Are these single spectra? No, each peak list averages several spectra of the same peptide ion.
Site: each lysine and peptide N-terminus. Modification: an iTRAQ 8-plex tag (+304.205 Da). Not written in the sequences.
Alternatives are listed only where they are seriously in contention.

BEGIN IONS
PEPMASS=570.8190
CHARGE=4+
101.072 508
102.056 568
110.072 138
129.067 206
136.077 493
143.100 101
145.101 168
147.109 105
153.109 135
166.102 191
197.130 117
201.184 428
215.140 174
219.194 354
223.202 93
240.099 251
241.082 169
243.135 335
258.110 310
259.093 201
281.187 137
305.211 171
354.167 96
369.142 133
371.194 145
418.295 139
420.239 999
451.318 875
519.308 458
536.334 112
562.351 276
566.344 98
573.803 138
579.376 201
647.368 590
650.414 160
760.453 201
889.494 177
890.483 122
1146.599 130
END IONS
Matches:
- DVQLEQELLEEAQK (0.99)
Modifications: only the fixed ones
Molecular formula: C85[13C]14H166N24[15N]2O34
Theoretical neutral mass: 2279.2470 Da
Matched intensity: 67%
Bonds covered: 9 of 13
Protein: Fumarate hydratase class I, anaerobic (fumB, P14407)
Protein positions: 269-282
Fragment matches:
b1 420.239
y1 451.318
b3 647.368
imm E 102.056
imm Q 101.072
b2 519.308
internal LE 243.135
internal EQ 258.110
y2-NH3 562.351
internal EQ-H2O 240.099
y2 579.376
b4 760.453
internal EE 259.093
b5 889.494
internal LE-CO 215.140
tag ion 305.211
internal EE-H2O 241.082
y3 650.414
internal QLE 371.194
b7 1146.599
y5-H2O 890.483

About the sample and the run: Source species: Escherichia coli. Fragmentation by HCD.